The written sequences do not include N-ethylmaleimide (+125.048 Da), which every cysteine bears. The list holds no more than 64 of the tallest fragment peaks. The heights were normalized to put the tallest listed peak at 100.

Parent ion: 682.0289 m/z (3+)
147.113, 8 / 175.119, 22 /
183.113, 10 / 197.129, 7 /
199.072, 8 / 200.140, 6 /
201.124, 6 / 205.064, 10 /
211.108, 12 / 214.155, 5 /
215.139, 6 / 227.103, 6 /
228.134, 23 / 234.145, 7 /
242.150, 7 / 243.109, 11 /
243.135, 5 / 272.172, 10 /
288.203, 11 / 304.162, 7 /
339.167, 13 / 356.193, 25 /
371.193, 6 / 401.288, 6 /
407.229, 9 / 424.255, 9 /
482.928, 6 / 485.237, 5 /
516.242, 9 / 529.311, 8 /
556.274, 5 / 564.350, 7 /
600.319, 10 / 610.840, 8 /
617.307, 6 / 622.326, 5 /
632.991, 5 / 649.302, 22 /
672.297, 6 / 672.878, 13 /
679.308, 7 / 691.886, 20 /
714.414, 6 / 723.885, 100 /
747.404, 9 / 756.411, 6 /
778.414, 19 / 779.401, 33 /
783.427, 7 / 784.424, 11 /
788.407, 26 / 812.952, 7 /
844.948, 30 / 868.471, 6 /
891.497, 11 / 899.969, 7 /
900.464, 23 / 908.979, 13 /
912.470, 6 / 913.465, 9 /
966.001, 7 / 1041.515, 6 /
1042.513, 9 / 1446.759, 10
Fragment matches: y1 = 147.113 | internal-LS-H2O = 183.113 | a2 = 200.140 | internal-LS = 201.124 | b2-NH3 = 211.108 | internal-QL-CO = 214.155 | internal-LE-CO = 215.139 | internal-EP = 227.103 | b2 = 228.134 | y2 = 234.145 | internal-QL = 242.150 | internal-NQ = 243.109 | internal-LE = 243.135 | b3-NH3 = 339.167 | b3 = 356.193 | internal-QLE = 371.193 | internal-NQLE = 485.237 | internal-PESNK = 556.274 | y11++ = 610.840 | y5 = 622.326 | y13-CH4SO++ = 691.886 | y7-CH4SO = 714.414 | y13++ = 723.885 | y14-CH4SO++ = 756.411 | y7 = 778.414 | y14-H2O++ = 779.401 | y14++ = 788.407 | y15-CH4SO++ = 812.952 | y15++ = 844.948 | y8 = 891.497 | y16-H2O++ = 899.969 | y16-NH3++ = 900.464 | y16++ = 908.979 | y17++ = 966.001 | y13 = 1446.759
Peptide matches: {"LNQLEPESNKLGVQM(ox)LSK": "99%"}
Modifications: oxidation on M15
Error: -1.1 ppm
Matched intensity: 66%
Cleavages seen: 11 of 17
Stretches of unproven order: P6-E7, S8-K10, G12-V13, Q14-L16

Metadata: Material from Drosophila melanogaster was analysed. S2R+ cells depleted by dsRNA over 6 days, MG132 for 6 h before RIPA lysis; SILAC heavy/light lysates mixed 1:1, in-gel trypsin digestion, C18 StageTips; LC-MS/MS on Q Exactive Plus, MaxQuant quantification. The sample: strain: S2R+; material: cells; genotype: control knockdown (lacZ dsRNA). Protease: trypsin. How were the spectra acquired? On Q Exactive Plus, using HCD.